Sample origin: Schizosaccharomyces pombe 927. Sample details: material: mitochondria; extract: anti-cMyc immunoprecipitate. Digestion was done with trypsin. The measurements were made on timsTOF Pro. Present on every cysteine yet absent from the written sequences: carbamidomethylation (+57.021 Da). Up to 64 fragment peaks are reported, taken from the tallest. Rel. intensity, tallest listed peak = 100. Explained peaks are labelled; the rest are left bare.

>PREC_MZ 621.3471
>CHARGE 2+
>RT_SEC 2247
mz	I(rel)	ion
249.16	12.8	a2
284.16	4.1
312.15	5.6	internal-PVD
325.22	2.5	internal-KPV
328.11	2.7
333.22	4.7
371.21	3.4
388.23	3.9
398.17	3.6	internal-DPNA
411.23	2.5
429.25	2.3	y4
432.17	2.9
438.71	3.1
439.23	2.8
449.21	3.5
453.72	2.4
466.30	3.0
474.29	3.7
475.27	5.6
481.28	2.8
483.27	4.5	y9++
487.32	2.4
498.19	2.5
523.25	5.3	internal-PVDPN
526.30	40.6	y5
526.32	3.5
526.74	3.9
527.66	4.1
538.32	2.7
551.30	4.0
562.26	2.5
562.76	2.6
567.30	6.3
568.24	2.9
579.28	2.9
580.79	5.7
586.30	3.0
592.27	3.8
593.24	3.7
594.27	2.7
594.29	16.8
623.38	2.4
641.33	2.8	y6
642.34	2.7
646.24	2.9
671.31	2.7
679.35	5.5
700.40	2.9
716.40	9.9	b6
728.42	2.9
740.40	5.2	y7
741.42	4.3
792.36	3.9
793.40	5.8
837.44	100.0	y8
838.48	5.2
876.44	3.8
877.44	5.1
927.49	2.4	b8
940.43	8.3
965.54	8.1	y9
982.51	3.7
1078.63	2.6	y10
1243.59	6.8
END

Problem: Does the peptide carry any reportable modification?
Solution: No modification to report.

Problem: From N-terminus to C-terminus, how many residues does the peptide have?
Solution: A total of 11 residues.

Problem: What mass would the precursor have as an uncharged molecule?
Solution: It comes to 1240.680 Da, via (m/z − 1.00728) × 2.

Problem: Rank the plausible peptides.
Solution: YLKPVDPNAPK (confidence 0.99)